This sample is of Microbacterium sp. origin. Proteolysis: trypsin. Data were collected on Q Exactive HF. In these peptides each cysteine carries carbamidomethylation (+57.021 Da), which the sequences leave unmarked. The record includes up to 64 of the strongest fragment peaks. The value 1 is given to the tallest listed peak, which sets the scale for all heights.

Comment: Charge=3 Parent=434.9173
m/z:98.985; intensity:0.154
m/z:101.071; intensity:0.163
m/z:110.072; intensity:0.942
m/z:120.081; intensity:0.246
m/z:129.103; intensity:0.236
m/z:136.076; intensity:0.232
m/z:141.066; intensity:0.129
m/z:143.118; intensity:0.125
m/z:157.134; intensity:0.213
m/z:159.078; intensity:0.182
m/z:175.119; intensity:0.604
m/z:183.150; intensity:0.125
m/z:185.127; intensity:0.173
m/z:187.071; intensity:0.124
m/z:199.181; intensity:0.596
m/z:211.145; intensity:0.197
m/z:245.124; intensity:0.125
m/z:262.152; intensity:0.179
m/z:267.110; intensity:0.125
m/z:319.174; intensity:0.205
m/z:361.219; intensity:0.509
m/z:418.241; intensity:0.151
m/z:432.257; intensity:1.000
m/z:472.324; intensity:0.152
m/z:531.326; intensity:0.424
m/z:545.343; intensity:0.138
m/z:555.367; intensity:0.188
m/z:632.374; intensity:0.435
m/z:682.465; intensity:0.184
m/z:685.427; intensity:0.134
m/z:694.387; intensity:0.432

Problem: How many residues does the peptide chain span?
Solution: It has 12 residues.

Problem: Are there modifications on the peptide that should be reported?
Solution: Nope.

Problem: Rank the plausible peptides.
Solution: DKVSLQSLAVSR (very high)

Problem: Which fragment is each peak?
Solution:
y1 175.12
y2 262.15
y3 361.22
y4 432.26
y5 545.34
y6 632.37
y2-NH3 245.12
immonium Q 101.07
Probably mixed in: LLDEHYLVGSR, 3+, precursor 434.57. Ions: y3 319.17, y4 418.24, y5 531.33, y6 694.39